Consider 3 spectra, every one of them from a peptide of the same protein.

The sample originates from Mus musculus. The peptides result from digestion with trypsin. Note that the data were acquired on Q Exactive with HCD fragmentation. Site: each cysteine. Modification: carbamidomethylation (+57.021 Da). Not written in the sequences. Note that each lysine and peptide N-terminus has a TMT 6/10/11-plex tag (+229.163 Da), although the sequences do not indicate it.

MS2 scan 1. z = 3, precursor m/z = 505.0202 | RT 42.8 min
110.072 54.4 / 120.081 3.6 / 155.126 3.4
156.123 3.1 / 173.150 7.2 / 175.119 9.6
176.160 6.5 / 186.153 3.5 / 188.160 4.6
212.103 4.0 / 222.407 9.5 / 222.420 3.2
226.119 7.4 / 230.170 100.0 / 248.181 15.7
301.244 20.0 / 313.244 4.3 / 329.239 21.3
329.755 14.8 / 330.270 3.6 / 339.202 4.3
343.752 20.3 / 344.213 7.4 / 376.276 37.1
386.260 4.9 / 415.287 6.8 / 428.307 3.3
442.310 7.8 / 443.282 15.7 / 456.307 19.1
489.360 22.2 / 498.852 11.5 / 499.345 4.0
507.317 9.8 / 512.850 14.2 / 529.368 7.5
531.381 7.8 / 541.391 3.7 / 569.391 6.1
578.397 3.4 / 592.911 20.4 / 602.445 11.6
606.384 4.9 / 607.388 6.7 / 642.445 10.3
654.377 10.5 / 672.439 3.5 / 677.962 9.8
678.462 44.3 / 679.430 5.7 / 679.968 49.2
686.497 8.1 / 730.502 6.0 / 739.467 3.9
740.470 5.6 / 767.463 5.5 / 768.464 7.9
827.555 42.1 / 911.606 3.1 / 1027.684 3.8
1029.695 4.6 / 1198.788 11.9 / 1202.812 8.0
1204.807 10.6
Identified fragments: 376.276 = y1 +K, 489.360 = y2 +L, 602.445 = y3 +L, 730.502 = y4 +Q, 827.555 = y5 +P, 592.911 = y6^2+ +K, 329.239 = b1 +V, 686.497 = b2 +K, 343.752 = b2^2+, 911.606 = b4 +PQ, 456.307 = b4^2+, 512.850 = b5^2+ +L, 569.391 = b6^2+ +L, 301.244 = a1, 499.345 = prec-NH3^3+, 339.202 = int. PQL, 230.170 = tag ion
Potential peptides:
  VKPQLLK | 0.99

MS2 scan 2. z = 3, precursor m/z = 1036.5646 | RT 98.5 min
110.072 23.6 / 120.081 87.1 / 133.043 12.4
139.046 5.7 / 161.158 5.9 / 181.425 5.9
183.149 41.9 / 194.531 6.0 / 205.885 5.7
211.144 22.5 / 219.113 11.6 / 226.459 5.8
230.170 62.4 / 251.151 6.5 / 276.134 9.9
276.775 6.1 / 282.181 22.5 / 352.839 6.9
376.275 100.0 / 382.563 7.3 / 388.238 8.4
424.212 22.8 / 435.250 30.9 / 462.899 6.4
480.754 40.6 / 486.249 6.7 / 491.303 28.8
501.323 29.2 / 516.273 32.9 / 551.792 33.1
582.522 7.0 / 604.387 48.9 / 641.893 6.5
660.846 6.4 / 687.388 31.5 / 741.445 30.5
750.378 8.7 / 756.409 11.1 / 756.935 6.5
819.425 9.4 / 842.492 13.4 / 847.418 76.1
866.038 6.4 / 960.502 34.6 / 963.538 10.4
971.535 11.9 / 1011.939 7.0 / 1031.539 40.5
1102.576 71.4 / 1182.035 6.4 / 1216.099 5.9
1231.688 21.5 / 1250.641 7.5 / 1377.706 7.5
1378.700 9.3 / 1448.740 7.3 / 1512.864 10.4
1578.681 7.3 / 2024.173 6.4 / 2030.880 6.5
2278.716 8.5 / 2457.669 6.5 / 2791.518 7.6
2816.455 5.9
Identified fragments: 376.275 = y1 +K, 491.303 = y2 +D, 604.387 = y3 +L, 741.445 = y4 +H, 842.492 = y5 +T, 971.535 = y6 +E, 1231.688 = y8 +FL, 1512.864 = y11 +PIA, 756.935 = y11^2+, 388.238 = b2 +SA, 501.323 = b3 +L, 687.388 = b5 +GE, 847.418 = b6 +C, 960.502 = b7 +L, 1031.539 = b8 +A, 1102.576 = b9 +A, 1377.706 = b12 +FAG, 1448.740 = b13 +A, 819.425 = a6, 183.149 = int. PI-CO, 211.144 = int. PI, 219.113 = int. AF, 251.151 = int. HL, 276.134 = int. FAG, 282.181 = int. PIA, 110.072 = imm H, 120.081 = imm F, 133.043 = imm C(cam), 230.170 = tag ion, 1378.700 = b12 isotope
Potential peptides:
  SALGECLAAFAGAFPIAFLETHLDK | 0.99

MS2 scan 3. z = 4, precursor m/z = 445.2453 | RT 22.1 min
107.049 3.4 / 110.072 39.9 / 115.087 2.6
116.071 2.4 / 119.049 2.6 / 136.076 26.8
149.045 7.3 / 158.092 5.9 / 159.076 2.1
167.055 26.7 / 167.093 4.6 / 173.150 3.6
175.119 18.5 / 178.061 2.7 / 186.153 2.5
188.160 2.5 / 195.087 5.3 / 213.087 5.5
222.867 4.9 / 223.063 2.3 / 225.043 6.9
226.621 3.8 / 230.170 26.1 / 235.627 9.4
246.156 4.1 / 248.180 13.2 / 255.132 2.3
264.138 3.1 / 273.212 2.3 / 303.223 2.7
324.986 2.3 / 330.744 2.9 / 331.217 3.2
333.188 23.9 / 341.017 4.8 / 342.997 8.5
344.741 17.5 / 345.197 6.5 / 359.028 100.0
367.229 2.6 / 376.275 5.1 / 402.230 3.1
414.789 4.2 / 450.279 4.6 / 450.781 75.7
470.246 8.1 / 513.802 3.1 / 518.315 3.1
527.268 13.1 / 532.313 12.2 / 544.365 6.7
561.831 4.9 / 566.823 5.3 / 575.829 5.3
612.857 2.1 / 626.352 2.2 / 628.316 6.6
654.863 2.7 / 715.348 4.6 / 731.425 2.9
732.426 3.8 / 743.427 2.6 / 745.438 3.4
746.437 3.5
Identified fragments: 175.119 = y1 +R, 246.156 = y2 +A, 333.188 = y3 +S, 470.246 = y4 +H, 235.627 = y4^2+, 527.268 = y5 +G, 264.138 = y5^2+, 628.316 = y6 +T, 715.348 = y7 +S, 331.217 = b1 +T, 344.741 = b2^2+ +K, 450.781 = b4^2+ +PD, 532.313 = b5^2+ +Y, 575.829 = b6^2+ +S, 626.352 = b7^2+ +T, 654.863 = b8^2+ +G, 158.092 = y1-NH3, 226.621 = y4-H2O^2+, 255.132 = y5-H2O^2+, 566.823 = b6-H2O^2+, 303.223 = a1, 159.076 = int. TG, 167.093 = int. GH-CO, 195.087 = int. GH, 213.087 = int. PD, 110.072 = imm H, 136.076 = imm Y, 230.170 = tag ion
Potential peptides:
  TKPDYSTGHSAR | 0.99

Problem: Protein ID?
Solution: Ryanodine receptor 2 (Ryr2, E9Q401).